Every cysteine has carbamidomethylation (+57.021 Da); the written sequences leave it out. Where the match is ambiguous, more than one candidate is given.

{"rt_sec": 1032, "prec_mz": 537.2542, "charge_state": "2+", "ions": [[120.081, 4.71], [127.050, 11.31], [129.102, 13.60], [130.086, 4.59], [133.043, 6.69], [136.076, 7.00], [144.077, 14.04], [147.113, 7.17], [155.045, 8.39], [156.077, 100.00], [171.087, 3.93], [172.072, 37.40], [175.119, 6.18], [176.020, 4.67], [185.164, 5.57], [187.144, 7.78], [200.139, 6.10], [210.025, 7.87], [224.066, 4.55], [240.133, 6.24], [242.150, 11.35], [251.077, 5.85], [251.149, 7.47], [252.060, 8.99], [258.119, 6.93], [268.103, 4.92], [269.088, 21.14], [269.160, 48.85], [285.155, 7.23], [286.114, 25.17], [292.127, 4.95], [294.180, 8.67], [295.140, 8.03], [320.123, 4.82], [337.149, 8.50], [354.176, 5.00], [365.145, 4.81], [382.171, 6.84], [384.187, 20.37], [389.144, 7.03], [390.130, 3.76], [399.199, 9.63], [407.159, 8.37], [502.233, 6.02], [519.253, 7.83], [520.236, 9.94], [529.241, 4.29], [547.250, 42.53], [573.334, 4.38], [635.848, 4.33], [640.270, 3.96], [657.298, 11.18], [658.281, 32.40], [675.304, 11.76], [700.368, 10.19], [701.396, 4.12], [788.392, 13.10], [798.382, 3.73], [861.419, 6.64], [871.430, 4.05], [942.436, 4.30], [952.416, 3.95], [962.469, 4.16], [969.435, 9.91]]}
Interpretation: NGNLQYDLH
Match confidence: high, 99%
Theoretical neutral mass: 1072.4938 Da
Error: +0.1 ppm
Backbone bonds with an ion: 7 of 8
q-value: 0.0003
Observed mass: 1072.494 Da
Stretches of unproven order: N1-G2
Identified fragments:
  136.076 imm(Y)
  144.077 a2
  155.045 b2-NH3
  156.077 y1
  172.072 b2
  242.150 internal LQ
  251.149 y2-H2O
  258.119 a3
  268.103 b3-H2O
  269.088 b3-NH3
  269.160 y2
  285.155 internal GNL
  286.114 b3
  292.127 internal QY
  382.171 b4-NH3
  384.187 y3
  399.199 b4
  407.159 internal QYD
  519.253 internal NLQY
  520.236 internal LQYD
  529.241 y4-H2O
  547.250 y4
  657.298 y5-H2O
  658.281 y5-NH3
  675.304 y5
  788.392 y6
  942.436 y8-NH3

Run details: The sample is from Homo sapiens. The sample: material: cord blood serum; clinical group: HLA-conferred type 1 diabetes risk; time: birth. The proteins underwent trypsin digestion. Setup: Q Exactive HF, HCD.